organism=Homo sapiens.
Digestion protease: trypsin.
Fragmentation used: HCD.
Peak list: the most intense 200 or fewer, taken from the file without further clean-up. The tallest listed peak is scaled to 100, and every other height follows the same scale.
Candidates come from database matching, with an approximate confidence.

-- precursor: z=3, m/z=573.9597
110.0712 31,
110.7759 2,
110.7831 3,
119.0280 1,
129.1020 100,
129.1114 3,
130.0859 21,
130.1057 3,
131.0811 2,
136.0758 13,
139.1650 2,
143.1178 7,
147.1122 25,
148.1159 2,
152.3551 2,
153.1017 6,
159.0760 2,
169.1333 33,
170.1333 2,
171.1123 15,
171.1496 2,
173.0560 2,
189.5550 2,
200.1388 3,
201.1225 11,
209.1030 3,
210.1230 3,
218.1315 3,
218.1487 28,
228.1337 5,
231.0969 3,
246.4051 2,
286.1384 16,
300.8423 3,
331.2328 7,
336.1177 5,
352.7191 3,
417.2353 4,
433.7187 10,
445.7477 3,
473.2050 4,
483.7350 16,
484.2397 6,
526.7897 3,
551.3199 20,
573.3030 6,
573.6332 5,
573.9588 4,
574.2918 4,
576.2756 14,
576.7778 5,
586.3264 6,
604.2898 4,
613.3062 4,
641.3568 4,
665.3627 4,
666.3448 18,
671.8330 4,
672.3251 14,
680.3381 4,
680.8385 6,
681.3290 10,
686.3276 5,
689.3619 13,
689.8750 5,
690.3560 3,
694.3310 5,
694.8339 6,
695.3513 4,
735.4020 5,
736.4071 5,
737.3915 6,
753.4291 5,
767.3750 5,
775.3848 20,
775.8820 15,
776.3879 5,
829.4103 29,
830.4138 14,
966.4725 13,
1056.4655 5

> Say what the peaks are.
| m/z | ion |
|---|---|
| 147.1122 | y1 +K |
| 218.1487 | y2 +A |
| 331.2328 | y3 +L |
| 551.3199 | y5 +GY |
| 666.3448 | y6 +D |
| 829.4103 | y7 +Y |
| 966.4725 | y8 +H |
| 483.7350 | y8++ |
| 576.2756 | y10++ +NA |
| 689.3619 | y12++ +LL |
| 775.3848 | y14++ +GD |
| 171.1123 | b1 +[Acetyl]-K |
| 228.1337 | b2 +G |
| 129.1020 | y1-H2O |
| 130.0859 | y1-NH3 |
| 201.1225 | y2-NH3 |
| 210.1230 | b2-H2O |
| 665.3627 | b6-H2O |
| 143.1178 | a1 |
| 200.1388 | a2 |
| 573.9588 | precursor+++ |
| 173.0560 | internal GD |
| 209.1030 | internal AH |
| 286.1384 | internal GDL |
| 336.1177 | internal YDG |
| 110.0712 | imm. H |
| 136.0758 | imm. Y |
| 130.1057 | y1-H2O 13C |
| 148.1159 | y1 13C |
| 484.2397 | y8++ 13C |
| 574.2918 | precursor+++ 13C |
| 576.7778 | y10++ 13C |
| 775.8820 | y14++ 13C |
| 776.3879 | y14++ 13C2 |
| 830.4138 | y7 13C |

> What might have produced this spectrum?
[Acetyl]-KGDLLNAHYDGYLAK
Posterior probability: 99%

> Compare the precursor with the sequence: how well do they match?
Expected m/z 573.9615; deviation -3.2 ppm.

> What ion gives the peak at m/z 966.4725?
You are looking at y8 at m/z 966.4725, which corresponds to the last 8 residues (HYDGYLAK), charge 1+.